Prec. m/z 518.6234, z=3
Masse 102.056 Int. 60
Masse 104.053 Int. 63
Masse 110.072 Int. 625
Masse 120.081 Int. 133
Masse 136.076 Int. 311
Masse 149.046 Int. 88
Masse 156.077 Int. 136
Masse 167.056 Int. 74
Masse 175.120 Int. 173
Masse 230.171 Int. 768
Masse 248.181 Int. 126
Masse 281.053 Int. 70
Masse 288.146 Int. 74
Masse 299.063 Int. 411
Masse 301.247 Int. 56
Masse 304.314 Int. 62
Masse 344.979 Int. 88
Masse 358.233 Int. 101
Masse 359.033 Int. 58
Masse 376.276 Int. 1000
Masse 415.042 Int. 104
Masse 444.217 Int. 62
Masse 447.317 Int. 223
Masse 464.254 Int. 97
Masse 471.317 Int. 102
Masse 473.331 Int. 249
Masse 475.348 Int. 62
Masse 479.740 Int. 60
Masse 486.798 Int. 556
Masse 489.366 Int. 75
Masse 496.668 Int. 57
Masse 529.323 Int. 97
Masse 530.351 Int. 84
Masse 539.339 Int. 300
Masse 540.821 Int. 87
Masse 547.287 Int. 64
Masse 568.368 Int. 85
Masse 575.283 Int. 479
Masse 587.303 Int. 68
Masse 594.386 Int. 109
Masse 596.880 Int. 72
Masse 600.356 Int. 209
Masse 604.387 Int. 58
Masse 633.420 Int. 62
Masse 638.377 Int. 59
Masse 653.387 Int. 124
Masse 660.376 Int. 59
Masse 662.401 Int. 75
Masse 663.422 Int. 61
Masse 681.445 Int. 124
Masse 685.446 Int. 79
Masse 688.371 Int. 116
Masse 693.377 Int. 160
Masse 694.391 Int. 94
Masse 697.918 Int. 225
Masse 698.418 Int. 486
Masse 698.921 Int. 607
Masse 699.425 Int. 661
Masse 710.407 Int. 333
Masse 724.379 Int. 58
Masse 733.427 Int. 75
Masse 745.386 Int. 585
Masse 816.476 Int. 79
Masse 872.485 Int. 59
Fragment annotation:
376.276 → y1
539.339 → y2
653.387 → y3
710.407 → y4
575.283 → b3
688.371 → b4
745.386 → b5
693.377 → y4-NH3
547.287 → a3
660.376 → a4
136.076 → Imm-Y
230.171 → whole tag
Best candidate: [+229.1629]-C[+57.0215]GQLGVGNYK[+229.1629]
Assignment confidence: 0.99
Modified residues: a TMT 6/10/11-plex tag on the N-terminus, carbamidomethylation on C1 and a TMT 6/10/11-plex tag on K10; Formula: C62[13C]8H114N16[15N]2O19S; Calculated mass: 1552.8437 Da; Matched intensity: 36%; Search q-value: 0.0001; Source protein: Serine/threonine-protein kinase Nek9 (Nek9, A0A8I6AQL7); Position in protein: 625-634; Protein's organism: Rattus norvegicus; Order not fixed by the main ion series: C1-Q3

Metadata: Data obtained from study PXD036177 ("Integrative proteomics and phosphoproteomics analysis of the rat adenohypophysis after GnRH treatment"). The sample was taken from Rattus norvegicus. Sample details: material: adenohypophysis; multiplexed conditions: negative control and GnRH (gonadorelin) treated. Proteins were subjected to digestion with trypsin. Run on Q Exactive HF, fragmented with HCD.